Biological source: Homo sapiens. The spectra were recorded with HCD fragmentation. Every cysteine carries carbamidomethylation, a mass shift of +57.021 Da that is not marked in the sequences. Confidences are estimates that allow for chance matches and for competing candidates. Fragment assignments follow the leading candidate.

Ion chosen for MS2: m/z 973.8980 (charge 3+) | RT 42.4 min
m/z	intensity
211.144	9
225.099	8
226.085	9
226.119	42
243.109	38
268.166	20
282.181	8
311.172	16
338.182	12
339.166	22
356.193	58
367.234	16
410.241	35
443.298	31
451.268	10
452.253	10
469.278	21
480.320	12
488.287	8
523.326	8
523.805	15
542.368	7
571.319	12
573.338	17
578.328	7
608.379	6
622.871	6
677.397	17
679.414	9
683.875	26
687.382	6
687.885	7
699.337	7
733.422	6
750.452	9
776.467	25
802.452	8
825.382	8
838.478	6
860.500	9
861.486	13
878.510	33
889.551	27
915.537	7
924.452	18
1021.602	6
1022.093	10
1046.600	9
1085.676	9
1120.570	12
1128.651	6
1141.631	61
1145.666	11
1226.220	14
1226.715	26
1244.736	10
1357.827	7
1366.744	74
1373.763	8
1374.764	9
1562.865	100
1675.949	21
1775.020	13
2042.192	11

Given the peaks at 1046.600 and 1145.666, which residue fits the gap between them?
With a residue mass of 99.068, valine (V) matches the gap of 99.066.

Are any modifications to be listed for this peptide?
No, nothing to report.

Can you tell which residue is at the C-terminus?
K, that is, lysine.

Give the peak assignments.
443.298: y4
542.368: y5 +V
802.452: y7 +ME
915.537: y8 +I
1141.631: y10 +PE
571.319: y10++
1366.744: y12 +PQ
683.875: y12++
1562.865: y14 +PV
1675.949: y15 +L
838.478: y15++
1775.020: y16 +V
2042.192: y19 +PAV
243.109: b2 +QN
356.193: b3 +I
469.278: b4 +L
679.414: b6 +PL
750.452: b7 +A
878.510: b8 +Q
1046.600: b10 +PA
1145.666: b11 +V
1244.736: b12 +V
1357.827: b13 +L
225.099: b2-H2O
226.085: b2-NH3
338.182: b3-H2O
339.166: b3-NH3
451.268: b4-H2O
452.253: b4-NH3
860.500: b8-H2O
861.486: b8-NH3
1128.651: b11-NH3
211.144: int(LP)
226.119: int(QP)
268.166: int(PAV)
282.181: int(PLA)
367.234: int(PAVV)
410.241: int(PLAQ)
480.320: int(PAVVL)
578.328: int(PLAQPA)
699.337: int(PEIMEV)

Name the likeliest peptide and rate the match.
QNILPLAQPAVVLPVPQPEIMEVPKAK 99%

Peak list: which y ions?
y4, y5, y7, y8, y10, y12, y14, y15, y16 and y19.

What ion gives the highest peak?
It is y14 at m/z 1562.865: the last 14 residues (PVPQPEIMEVPKAK), charge 1+.